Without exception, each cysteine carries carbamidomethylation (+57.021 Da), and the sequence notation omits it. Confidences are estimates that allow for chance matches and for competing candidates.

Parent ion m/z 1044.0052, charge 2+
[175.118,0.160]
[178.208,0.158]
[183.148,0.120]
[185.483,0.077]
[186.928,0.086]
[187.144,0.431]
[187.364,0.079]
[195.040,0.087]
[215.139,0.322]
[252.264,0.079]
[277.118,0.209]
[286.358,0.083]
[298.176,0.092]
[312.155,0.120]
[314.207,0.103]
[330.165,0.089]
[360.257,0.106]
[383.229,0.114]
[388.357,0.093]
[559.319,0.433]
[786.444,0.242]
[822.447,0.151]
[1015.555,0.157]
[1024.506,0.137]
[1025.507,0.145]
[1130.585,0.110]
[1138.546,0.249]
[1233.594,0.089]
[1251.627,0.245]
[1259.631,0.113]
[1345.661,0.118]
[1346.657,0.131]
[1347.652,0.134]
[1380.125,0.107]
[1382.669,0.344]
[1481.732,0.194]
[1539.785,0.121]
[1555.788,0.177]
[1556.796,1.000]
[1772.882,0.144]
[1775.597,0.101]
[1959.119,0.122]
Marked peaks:
  175.118 y1
  822.447 y6
  1024.506 y8
  1138.546 y9
  1251.627 y10
  1382.669 y11
  1481.732 y12
  330.165 b3
  312.155 b3-H2O
  1025.507 y8 iso1
ID: ESLFEVMLNSDKENYIR [confident]
Elemental formula: C91H143N23O31S
Theoretical neutral mass: 2086.0041 Da
Error: -4.0 ppm
Share of listed intensity explained: 25%
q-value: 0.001
Taxon: Flavobacterium johnsoniae
Observed mass: 2085.996 Da
Order not fixed by the main ion series: E1-L3, F4-E5, S10-D11, K12-I16
Likely interfering peptide: TIVSQPLSEDLDNIPSLSR, charge 2, m/z 1042.54; its peaks: b2 215.139, b3 314.207, y5 559.319, y7 786.444, y12 1345.661, y14 1555.788

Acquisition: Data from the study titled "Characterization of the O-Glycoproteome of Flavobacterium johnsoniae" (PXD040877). organism=Flavobacterium johnsoniae UW101. Sample conditions: strain: UW101; extract: SDS-PAGE gel bands, trypsin digest. The peptides come from proteins digested with trypsin. MS instrument: Orbitrap Fusion Lumos.